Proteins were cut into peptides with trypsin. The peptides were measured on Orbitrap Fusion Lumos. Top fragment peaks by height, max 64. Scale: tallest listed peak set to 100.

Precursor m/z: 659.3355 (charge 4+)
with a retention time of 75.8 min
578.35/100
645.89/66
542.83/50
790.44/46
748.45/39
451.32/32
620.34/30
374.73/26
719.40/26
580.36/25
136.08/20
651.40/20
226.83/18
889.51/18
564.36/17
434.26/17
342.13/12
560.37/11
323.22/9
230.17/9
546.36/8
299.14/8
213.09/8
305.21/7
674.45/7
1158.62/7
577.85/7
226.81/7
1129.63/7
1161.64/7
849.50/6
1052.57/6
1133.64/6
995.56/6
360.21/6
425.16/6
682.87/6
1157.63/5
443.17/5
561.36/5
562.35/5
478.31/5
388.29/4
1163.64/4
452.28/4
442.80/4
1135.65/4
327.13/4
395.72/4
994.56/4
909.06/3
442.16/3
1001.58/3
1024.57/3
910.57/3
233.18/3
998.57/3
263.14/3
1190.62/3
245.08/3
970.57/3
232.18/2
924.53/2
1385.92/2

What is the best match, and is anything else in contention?
(tmtpro)-EWVAVYYDNPDETPAEK(tmtpro)
ID confidence: confident

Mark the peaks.
136.08 is Y immonium; 305.21 is whole tag; 342.13 is internal PDE; 374.73 is y4^2; 434.26 is b1; 442.16 is internal YYD; 451.32 is y1; 562.35 is y2-18; 580.36 is y2; 620.34 is b2; 651.40 is y3; 719.40 is b3; 748.45 is y4; 790.44 is b4; 849.50 is y5; 889.51 is b5; 1024.57 is a6; 1052.57 is b6; 1190.62 is y8

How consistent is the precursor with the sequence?
The calculated m/z comes out at 659.3359, for an error of -0.7 ppm.

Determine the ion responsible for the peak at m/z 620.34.
mz=620.34; ion=b2; description=the first 2 residues (EW), charge 1+

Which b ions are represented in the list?
b1, b2, b3, b4, b5 and b6.